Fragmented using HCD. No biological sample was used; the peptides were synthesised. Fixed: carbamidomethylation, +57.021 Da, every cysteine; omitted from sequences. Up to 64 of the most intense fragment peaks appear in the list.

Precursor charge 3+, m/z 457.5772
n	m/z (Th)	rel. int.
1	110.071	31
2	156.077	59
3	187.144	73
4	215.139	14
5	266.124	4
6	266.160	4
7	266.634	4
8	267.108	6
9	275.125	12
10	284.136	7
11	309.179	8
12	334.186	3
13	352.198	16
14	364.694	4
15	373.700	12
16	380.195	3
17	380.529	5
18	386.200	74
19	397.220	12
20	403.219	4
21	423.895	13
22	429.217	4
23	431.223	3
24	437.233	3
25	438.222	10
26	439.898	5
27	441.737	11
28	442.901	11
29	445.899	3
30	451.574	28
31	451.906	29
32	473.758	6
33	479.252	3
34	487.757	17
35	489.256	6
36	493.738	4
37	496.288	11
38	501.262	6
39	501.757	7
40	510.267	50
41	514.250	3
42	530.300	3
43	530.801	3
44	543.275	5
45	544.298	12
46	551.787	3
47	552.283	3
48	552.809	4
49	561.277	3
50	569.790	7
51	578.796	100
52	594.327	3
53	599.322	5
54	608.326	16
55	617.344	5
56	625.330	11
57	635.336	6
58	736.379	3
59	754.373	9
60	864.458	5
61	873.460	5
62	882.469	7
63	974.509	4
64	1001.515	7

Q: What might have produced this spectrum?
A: TLHHKEEVIQH 99%

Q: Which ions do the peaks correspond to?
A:
- 156.077: y1
- 284.136: y2
- 397.220: y3
- 496.288: y4
- 625.330: y5
- 754.373: y6
- 882.469: y7
- 441.737: y7++
- 510.267: y8++
- 578.796: y9++
- 386.200: y9+++
- 635.336: y10++
- 423.895: y10+++
- 215.139: b2
- 352.198: b3
- 489.256: b4
- 309.179: b5++
- 373.700: b6++
- 438.222: b7++
- 974.509: b8
- 487.757: b8++
- 544.298: b9++
- 608.326: b10++
- 266.124: y2-H2O
- 267.108: y2-NH3
- 380.195: y3-NH3
- 864.458: y7-H2O
- 1001.515: y8-H2O
- 501.262: y8-H2O++
- 501.757: y8-NH3++
- 569.790: y9-H2O++
- 334.186: b3-H2O
- 364.694: b6-H2O++
- 429.217: b7-H2O++
- 599.322: b10-H2O++
- 187.144: a2
- 451.574: parent-H2O+++
- 451.906: parent-NH3+++
- 266.160: internal-HK
- 275.125: internal-HH
- 403.219: internal-HHK
- 110.071: imm(H)